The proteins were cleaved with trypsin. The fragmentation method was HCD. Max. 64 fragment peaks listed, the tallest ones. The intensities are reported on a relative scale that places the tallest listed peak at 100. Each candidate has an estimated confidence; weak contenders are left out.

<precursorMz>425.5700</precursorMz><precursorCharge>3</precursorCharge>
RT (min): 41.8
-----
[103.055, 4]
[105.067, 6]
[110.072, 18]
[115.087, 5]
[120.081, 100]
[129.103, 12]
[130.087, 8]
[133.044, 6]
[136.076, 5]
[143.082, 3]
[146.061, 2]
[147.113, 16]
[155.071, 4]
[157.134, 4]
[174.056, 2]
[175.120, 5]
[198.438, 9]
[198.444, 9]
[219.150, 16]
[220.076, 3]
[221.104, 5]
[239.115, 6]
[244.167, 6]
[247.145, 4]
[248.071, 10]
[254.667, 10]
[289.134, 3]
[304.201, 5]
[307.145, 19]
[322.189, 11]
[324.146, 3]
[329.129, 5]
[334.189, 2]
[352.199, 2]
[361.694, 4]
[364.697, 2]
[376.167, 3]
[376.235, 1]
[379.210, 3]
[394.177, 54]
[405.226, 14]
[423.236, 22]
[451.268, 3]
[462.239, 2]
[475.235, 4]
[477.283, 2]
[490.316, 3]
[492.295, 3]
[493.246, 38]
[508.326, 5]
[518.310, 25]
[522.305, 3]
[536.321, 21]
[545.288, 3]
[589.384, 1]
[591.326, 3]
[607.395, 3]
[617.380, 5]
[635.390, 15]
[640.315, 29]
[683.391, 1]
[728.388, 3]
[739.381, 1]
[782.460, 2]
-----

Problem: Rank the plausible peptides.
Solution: AIHTLVFVSC[+57.0215]K (99%)

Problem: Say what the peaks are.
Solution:
Imm-H 110.072
Imm-F 120.081
y1-H2O 129.103
y1-NH3 130.087
Imm-C(cam) 133.044
y1 147.113
a2 157.134
int(VF-CO) 219.150
int(SC[+57.0215]-CO) 220.076
int(HT-H2O) 221.104
int(HT) 239.115
int(VF) 247.145
int(SC[+57.0215]) 248.071
y2-H2O 289.134
y2 307.145
b3 322.189
int(IHT-H2O) 334.189
int(IHT) 352.199
y3-H2O 376.167
y3 394.177
b4-H2O 405.226
b4 423.236
int(HTLV) 451.268
y4-H2O 475.235
y4 493.246
a5 508.326
b5-H2O 518.310
b5 536.321
a6 607.395
b6-H2O 617.380
b6 635.390
y5 640.315
y6 739.381
b7 782.460